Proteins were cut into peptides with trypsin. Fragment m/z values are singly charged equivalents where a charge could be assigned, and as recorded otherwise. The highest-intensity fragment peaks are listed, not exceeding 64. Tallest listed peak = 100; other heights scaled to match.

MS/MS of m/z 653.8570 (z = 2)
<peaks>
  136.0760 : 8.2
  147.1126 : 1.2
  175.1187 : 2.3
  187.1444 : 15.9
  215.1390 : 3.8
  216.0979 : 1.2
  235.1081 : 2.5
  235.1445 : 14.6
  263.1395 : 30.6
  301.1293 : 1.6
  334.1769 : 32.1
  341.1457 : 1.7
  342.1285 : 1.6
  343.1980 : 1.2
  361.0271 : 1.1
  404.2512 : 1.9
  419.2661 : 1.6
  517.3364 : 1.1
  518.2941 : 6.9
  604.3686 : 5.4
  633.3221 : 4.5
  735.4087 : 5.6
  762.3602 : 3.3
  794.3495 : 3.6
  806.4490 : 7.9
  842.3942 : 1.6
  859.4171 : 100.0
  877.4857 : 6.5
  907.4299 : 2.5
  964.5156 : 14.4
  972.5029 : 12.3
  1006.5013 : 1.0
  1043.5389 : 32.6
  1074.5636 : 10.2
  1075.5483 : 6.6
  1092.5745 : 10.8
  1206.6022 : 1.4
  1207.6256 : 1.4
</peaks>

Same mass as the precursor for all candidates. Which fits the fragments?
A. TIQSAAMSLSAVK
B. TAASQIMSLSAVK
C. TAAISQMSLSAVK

Answer: A
b and y ions matched: 11 for A, 5 for B and 5 for C.

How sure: confident, 99%
Peaks accounted for:
- y1, 147.11
- y4, 404.25
- y5, 517.34
- y6, 604.37
- y7, 735.41
- y8, 806.45
- y9, 877.49
- y10, 964.52
- y11, 1092.57
- b2, 215.14
- b3, 343.20
- y11-H2O, 1074.56
- y11-NH3, 1075.55
- a2, 187.14